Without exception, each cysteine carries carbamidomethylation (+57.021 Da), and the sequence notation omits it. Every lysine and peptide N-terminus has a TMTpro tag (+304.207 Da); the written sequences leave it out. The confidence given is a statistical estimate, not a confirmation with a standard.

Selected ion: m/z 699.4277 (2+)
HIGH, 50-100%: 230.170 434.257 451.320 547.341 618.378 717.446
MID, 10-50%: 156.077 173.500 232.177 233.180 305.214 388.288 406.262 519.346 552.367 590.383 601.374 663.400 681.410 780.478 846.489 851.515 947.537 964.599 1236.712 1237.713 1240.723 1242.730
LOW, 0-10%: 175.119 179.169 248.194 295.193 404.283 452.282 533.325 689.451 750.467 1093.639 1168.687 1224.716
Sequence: ELAVETK
Confidence: 0.99
Could also be: none found
Mods: only the fixed ones; Monoisotopic mass: 1396.8423 Da; Explained intensity: 66%; Bond coverage: 6 of 6; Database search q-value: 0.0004; Residues whose order the peaks leave open: none
Marked peaks: 451.320 -> y1+, 552.367 -> y2+, 681.410 -> y3+, 780.478 -> y4+, 851.515 -> y5+, 964.599 -> y6+, 434.257 -> b1+, 547.341 -> b2+, 618.378 -> b3+, 717.446 -> b4+, 846.489 -> b5+, 947.537 -> b6+, 663.400 -> y3-H2O+, 406.262 -> a1+, 519.346 -> a2+, 590.383 -> a3+, 689.451 -> a4+, 305.214 -> whole tag

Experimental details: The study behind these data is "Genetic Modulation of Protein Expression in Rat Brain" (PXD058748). The analysed material came from Rattus norvegicus. Recorded for this sample: material: whole brain. Proteolytic enzyme: trypsin. Tandem mass spectra were obtained on Orbitrap Fusion by means of HCD fragmentation.